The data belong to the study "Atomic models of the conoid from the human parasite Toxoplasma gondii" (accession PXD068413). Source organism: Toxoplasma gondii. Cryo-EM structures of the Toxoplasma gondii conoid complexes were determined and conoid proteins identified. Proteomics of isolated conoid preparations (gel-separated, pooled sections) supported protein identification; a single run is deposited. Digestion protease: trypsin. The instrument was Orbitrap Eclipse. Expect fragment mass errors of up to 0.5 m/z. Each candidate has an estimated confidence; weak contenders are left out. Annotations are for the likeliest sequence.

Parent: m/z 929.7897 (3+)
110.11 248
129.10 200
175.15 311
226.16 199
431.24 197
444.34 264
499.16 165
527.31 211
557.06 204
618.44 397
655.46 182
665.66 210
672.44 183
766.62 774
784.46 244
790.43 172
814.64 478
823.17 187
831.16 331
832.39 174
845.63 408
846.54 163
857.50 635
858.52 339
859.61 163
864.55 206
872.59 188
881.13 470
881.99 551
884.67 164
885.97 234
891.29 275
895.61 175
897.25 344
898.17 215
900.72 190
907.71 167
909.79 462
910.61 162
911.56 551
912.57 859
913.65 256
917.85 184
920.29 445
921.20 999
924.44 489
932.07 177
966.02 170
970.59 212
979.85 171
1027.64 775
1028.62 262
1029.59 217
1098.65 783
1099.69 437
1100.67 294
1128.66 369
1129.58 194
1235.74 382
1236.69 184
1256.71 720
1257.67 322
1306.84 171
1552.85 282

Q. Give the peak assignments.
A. 175.15 (y1), 672.44 (y8), 857.50 (y11), 970.59 (y12), 1027.64 (y13), 1098.65 (y14), 1235.74 (y15), 618.44 (y15^2), 1306.84 (y16), 766.62 (y18^2), 655.46 (b5), 784.46 (b6), 912.57 (b7), 1128.66 (b9), 1256.71 (b10), 1552.85 (b13), 845.63 (b14^2), 881.13 (b15^2), 909.79 (b16^2), 966.02 (b17^2), 900.72 (b16-H2O^2), 527.31 (b4 or y6-NH3), 110.11 (immonium H), 858.52 (y11 13C), 913.65 (b7 13C), 1028.62 (y13 13C), 1099.69 (y14 13C), 1129.58 (b9 13C), 1236.69 (y15 13C), 1257.67 (b10 13C)

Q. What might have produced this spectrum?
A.
1. RQELQEQSEQPQAHAGLGGAGAGPSAGR (prob. 99%)